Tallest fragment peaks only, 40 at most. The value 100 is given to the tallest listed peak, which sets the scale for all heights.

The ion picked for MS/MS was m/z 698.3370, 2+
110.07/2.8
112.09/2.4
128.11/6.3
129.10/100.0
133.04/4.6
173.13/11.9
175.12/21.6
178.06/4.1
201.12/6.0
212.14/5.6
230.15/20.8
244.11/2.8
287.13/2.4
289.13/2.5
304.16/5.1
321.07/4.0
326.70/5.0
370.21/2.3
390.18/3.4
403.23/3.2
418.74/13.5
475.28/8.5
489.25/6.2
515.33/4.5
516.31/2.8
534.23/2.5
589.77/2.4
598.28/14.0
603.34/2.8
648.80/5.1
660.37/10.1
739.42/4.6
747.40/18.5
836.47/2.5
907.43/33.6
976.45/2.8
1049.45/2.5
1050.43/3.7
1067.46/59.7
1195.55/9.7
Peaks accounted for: y1 = 175.12; y2 = 304.16; y3 = 403.23; y4 = 516.31; y5 = 603.34; y6 = 660.37; y7 = 747.40; y8 = 907.43; y9 = 1067.46; y9²⁺ = 534.23; y10 = 1195.55; y10²⁺ = 598.28; y11²⁺ = 648.80; b2 = 201.12; b4 = 489.25; y2-NH3 = 287.13; y9-H2O = 1049.45; y9-NH3 = 1050.43; y10-NH3²⁺ = 589.77; a2 = 173.13; internal-TK-H2O = 212.14; internal-TK = 230.15; internal-KC(+57.02) = 289.13; internal-C(+57.02)C(+57.02) = 321.07; internal-TKC(+57.02) = 390.18; R-NH3 immonium = 112.09; C(cam) immonium = 133.04
Best candidate: VTKC(+57.02)C(+57.02)SGSLVER
Reliability: confident
PTMs: carbamidomethylation on C4 and carbamidomethylation on C5
Elemental formula: C55H98N18O20S2
Error: -3.7 ppm
Matched intensity: 63%
Bonds covered: 11 of 11
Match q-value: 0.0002
From protein: Albumin (Alb, P02770)
Position in protein: 497-508
Measured neutral mass: 1394.659 Da

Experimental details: organism=Rattus norvegicus. The study defines the protein composition of scent marks deposited by female rats and compares it with voided urine and clitoral gland extracts to identify the tissue origin of scent proteins. Samples come from Brown Norway and Wistar Han laboratory females and from wild-caught females, and were analysed by label-free quantitative proteomics. Sample conditions: method: nanoLC-MS/MS, data-dependent acquisition, label-free. The peptides result from digestion with trypsin.